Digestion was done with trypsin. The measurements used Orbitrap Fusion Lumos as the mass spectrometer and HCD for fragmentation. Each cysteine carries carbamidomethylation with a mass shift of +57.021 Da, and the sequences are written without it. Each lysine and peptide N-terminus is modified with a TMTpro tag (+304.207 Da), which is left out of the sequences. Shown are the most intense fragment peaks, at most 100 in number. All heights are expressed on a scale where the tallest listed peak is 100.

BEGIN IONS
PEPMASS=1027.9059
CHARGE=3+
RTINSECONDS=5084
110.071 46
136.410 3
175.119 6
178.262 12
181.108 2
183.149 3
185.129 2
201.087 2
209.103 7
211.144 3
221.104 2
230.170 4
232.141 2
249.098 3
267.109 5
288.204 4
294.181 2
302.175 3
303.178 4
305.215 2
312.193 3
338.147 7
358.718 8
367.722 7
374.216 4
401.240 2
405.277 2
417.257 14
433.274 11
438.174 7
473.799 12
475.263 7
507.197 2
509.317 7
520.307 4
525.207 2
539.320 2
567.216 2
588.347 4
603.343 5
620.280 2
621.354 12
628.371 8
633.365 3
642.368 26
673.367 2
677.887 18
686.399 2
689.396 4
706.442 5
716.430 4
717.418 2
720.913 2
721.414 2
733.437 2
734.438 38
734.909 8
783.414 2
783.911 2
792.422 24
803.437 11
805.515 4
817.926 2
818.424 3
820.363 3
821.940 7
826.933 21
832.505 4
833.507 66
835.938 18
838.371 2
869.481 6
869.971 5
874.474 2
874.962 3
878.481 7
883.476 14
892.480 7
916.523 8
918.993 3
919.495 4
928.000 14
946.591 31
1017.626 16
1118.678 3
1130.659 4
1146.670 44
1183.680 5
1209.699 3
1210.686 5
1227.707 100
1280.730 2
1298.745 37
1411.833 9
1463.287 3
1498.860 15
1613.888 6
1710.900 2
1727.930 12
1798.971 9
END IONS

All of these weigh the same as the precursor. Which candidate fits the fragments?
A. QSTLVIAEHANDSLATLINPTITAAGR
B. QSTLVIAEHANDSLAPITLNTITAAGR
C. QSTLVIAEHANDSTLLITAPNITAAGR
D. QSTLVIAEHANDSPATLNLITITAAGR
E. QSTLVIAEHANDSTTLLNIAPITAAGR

Choice B (QSTLVIAEHANDSLAPITLNTITAAGR). How many b and y ions match? 29 for A, 32 for B, 24 for C, 25 for D and 24 for E.

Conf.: near certain, 99%
Assignments: [(110.071, "immonium H"), (175.119, "y1"), (181.108, "int HA-CO"), (183.149, "int PI-CO"), (185.129, "int IA"), (201.087, "int AE"), (209.103, "int HA"), (211.144, "int PI"), (232.141, "y2"), (249.098, "int EH-H2O"), (267.109, "int EH"), (294.181, "int PIT-H2O"), (303.178, "y3"), (305.215, "intact tag"), (312.193, "int PIT"), (338.147, "int AEH"), (374.216, "y4"), (401.240, "int STLV"), (405.277, "a1"), (433.274, "b1"), (438.174, "int HAND"), (475.263, "y5"), (520.307, "b2"), (539.320, "int PITLN"), (588.347, "y6"), (603.343, "b3-H2O"), (621.354, "b3"), (633.365, "b9-H2O++"), (642.368, "b9++"), (677.887, "b10++"), (689.396, "y7"), (706.442, "a4"), (716.430, "b4-H2O"), (717.418, "b4-NH3"), (734.438, "b4"), (734.909, "b11++"), (783.414, "b12-H2O++"), (783.911, "b12-NH3++"), (792.422, "b12++"), (803.437, "y8"), (805.515, "a5"), (826.933, "b13-H2O++"), (833.507, "b5"), (835.938, "b13++"), (883.476, "b14-H2O++"), (892.480, "b14++"), (916.523, "y9"), (918.993, "b15-H2O++"), (919.495, "b15-H2O++ 13C"), (928.000, "b15++"), (946.591, "b6"), (1017.626, "b7"), (1118.678, "a8"), (1130.659, "y11"), (1146.670, "b8"), (1209.699, "y12-H2O"), (1210.686, "y12-NH3"), (1227.707, "y12"), (1280.730, "y13-H2O"), (1298.745, "y13"), (1411.833, "y14"), (1498.860, "y15"), (1613.888, "y16"), (1710.900, "y17-NH3"), (1727.930, "y17"), (1798.971, "y18")]